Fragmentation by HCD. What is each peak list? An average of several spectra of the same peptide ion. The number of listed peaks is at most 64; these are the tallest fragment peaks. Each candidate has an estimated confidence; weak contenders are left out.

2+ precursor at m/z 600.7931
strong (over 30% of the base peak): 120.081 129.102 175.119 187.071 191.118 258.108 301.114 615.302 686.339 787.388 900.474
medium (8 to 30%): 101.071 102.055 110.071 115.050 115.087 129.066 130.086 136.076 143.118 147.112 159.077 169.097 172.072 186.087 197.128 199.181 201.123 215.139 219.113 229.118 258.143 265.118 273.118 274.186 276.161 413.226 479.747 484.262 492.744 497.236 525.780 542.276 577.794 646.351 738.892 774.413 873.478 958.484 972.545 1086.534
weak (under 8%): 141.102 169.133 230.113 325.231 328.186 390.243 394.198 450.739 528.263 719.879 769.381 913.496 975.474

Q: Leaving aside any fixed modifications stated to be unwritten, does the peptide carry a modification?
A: Yes, it has carbamylation on the N-terminus.

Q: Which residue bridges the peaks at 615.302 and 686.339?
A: Subtraction gives 71.037, which matches the residue mass of alanine (A) (71.037).

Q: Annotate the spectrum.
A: 102.055: Imm-E, 110.071: Imm-H, 115.050: b1, 172.072: b2, 175.119: y1, 273.118: a3, 301.114: b3, 394.198: y7^2+, 413.226: y3, 450.739: y8^2+, 484.262: y4, 497.236: b5-H2O, 615.302: y5, 686.339: y6, 769.381: y7-H2O, 787.388: y7, 900.474: y8, 1086.534: y10

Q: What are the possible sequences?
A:
1. [+43.0058]-AGEITAMAHTR	confident, 99%